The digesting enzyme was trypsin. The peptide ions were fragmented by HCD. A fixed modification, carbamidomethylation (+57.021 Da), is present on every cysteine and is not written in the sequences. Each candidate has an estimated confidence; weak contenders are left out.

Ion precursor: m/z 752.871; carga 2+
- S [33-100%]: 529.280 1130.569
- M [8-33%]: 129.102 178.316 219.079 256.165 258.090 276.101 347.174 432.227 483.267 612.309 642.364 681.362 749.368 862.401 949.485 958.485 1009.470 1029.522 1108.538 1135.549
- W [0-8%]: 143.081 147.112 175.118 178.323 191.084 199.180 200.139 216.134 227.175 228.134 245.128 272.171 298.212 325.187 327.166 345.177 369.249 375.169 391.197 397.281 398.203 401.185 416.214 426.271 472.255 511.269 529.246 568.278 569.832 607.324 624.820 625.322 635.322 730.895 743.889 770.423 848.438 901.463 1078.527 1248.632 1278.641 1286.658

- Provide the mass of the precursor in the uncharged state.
  1503.727 Da, which is the difference m/z − 1.00728 multiplied by 2.

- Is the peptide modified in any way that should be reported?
  No, nothing to report.

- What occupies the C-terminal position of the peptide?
  Lysine, written K.

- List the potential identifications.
  MSGVTAGMQLPPGMK, probability 99%

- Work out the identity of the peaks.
  529.28 (y5) | 1130.57 (y11) | 958.49 (y9) | 347.17 (a4) | 1029.52 (y10) | 276.10 (b3) | 258.09 (b3-H2O) | 432.23 (y4) | 642.36 (y6) | 219.08 (b2) | 129.10 (y1-H2O) | 901.46 (y8) | 191.08 (a2) | 770.42 (y7) | 1286.66 (y13) | 375.17 (b4) | 635.32 (y13-NH3++) | 345.18 (int(SGVT)) | 529.25 (b6-H2O) | 147.11 (y1)